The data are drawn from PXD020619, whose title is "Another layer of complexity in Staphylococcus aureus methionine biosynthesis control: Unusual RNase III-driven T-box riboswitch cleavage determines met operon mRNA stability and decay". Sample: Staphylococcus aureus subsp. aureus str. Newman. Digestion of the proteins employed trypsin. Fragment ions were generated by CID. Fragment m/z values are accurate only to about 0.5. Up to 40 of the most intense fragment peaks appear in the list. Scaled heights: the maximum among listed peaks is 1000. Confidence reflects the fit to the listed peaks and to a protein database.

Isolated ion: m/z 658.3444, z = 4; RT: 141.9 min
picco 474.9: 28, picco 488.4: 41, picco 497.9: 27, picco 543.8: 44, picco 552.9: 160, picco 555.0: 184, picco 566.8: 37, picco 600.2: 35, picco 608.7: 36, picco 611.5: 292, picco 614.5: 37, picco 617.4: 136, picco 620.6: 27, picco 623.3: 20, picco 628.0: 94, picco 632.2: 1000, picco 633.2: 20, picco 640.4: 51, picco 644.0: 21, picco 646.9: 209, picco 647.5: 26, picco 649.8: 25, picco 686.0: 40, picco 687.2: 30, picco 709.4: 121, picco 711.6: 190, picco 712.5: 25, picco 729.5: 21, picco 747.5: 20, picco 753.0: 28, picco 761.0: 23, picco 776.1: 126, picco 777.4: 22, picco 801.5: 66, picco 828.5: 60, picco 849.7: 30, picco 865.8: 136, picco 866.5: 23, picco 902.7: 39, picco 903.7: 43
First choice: SGRDALEVFEEAINNIM[+57.0215]PVLEVK, probability 20%; else SGRDALEVFEEAINNIMPVLE[+57.0215]VK, probability 10%
These differ only in where the modification sits.
Measured neutral mass: 2629.348 Da
Fragment annotation (first sequence): 552.9 -> b10²⁺, 617.4 -> b11²⁺, 709.4 -> b13²⁺, 729.5 -> b7